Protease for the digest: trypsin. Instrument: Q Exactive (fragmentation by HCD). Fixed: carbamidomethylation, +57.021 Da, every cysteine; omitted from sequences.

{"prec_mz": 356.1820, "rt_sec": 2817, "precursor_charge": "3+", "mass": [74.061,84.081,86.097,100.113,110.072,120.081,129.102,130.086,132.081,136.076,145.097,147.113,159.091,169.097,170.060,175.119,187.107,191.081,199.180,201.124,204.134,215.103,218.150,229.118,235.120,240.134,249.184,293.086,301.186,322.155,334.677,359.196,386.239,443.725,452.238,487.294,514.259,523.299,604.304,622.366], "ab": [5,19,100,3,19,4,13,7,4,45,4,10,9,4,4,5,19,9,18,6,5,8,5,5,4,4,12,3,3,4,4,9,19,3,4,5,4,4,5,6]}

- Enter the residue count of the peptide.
  It has 8 residues.

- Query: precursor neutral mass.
  The expression (m/z − 1.00728) × 3 evaluates to 1065.524 Da.

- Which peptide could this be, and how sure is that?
  YWLERDGK
How sure: 99%
Competing matches: n/a

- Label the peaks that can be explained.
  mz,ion
74.061,y_1^2
84.081,immonium K-17
86.097,immonium L/I
129.102,y_1-18
130.086,y_1-17
136.076,immonium Y
147.113,y_1
159.091,immonium W
187.107,y_2-17
204.134,y_2
322.155,a_2
359.196,y_6^2
443.725,y_7-17^2
452.238,y_7^2
514.259,internal-LERD
604.304,y_5

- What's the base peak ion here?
  That's immonium L/I at m/z 86.097, in other words the immonium ion of leucine or isoleucine.